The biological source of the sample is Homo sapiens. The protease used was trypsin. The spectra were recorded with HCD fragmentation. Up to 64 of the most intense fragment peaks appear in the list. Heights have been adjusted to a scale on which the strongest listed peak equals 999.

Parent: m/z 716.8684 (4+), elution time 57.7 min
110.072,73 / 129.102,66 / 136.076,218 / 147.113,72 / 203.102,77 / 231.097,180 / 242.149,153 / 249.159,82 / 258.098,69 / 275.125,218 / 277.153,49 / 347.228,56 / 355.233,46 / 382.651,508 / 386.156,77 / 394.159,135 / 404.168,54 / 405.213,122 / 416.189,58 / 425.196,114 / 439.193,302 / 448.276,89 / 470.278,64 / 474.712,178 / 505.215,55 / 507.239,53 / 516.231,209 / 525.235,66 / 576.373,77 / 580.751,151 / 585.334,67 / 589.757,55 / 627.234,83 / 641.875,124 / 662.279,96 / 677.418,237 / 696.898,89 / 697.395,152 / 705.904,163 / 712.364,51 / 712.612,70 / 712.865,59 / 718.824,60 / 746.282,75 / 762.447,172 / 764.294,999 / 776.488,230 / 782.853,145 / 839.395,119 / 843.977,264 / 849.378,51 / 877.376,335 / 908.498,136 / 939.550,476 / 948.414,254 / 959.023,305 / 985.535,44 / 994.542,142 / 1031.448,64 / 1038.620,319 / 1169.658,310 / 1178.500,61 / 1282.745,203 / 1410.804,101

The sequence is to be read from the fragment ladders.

Precursor m/z 716.8684, charge 4+, neutral mass 2863.444 Da.

With water plus a proton (19.018) as the starting point, the y ladder from the C-terminus reads:
y1 147.113: +128.095 = K
y3 347.228: +200.115 = a gap (could be L/I + S, or T + V, in either order)
y4 448.276: +101.048 = T
y5 576.373: +128.097 = K
y6 677.418: +101.045 = T
y7 776.488: +99.070 = V
y8 939.550: +163.062 = Y
y9 1038.620: +99.070 = V
y10 1169.658: +131.038 = M
y11 1282.745: +113.087 = L/I
y12 1410.804: +128.059 = Q
MH+ - last y ion: 1453.65 = a stretch of undetermined residues

b fragments, read from the N-terminus, starting with one proton (1.007):
b2 275.125: +274.118 = a gap consistent with H + H
b3 404.168: +129.043 = E
b4 505.215: +101.047 = T
b(n) 764.294: +259.079 = a stretch of undetermined residues
b(n) 877.376: +113.082 = L/I
b(n) 948.414: +71.038 = A
b(n) 1178.500: +230.086 = a gap (could be E + T, in either order)

Given the precursor mass, the b ion at 1178.500 and the y ion at 1410.804 break bonds that are 276.16 apart: a gap (could be L/I + Y, in either order)

The steps fix [gap 274.118]ET[gap 259.079]LA[gap 230.086][gap 276.16]QLMVYVTKT[gap 200.115]K, where a mass stands for residues that they leave open. Leu and Ile weigh the same, so both are written L.

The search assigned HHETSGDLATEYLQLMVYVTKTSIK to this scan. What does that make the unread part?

HH accounts for the 274.118 gap (calc. 274.118).
SGD accounts for the 259.079 gap (calc. 259.080).
TE accounts for the 230.086 gap (calc. 230.090).
YL accounts for the 276.16 gap (calc. 276.147).
SI accounts for the 200.115 gap (calc. 200.116).
Peptide mass: 2863.443 Da (calculated).

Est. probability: 99%
Peak labels:
110.07: immonium H
129.10: y1-H2O
136.08: immonium Y
147.11: y1
203.10: internal ET-CO
231.10: internal ET
242.15: internal LQ
249.16: internal YL-CO
275.13: b2
277.15: internal YL
347.23: y3
355.23: internal LQL
382.65: b7^2
386.16: b3-H2O
394.16: internal TEY
404.17: b3
405.21: internal YLQ
439.19: b8^2
448.28: y4
470.28: y8^2
474.71: b9^2
505.22: b4
516.23: b10-H2O^2
525.24: b10^2
576.37: y5
580.75: b11-H2O^2
585.33: y10^2
589.76: b11^2
641.88: y11^2
662.28: b12-H2O^2
677.42: y6
696.90: y12-H2O^2
697.40: y12-NH3^2
705.90: y12^2
712.36: prec-H2O^4
712.61: prec-NH3^4
712.87: prec-NH3^4 M+1
718.82: b13-H2O^2
746.28: b7-H2O
762.45: y13^2
764.29: b7
776.49: y7
782.85: b14-H2O^2
839.40: b15-H2O^2
843.98: y14^2
849.38: a8
877.38: b8
908.50: y15^2
939.55: y8
948.41: b9
959.02: y16^2
985.54: y17-H2O^2
994.54: y17^2
1031.45: b10-H2O
1038.62: y9
1169.66: y10
1178.50: b11
1282.75: y11
1410.80: y12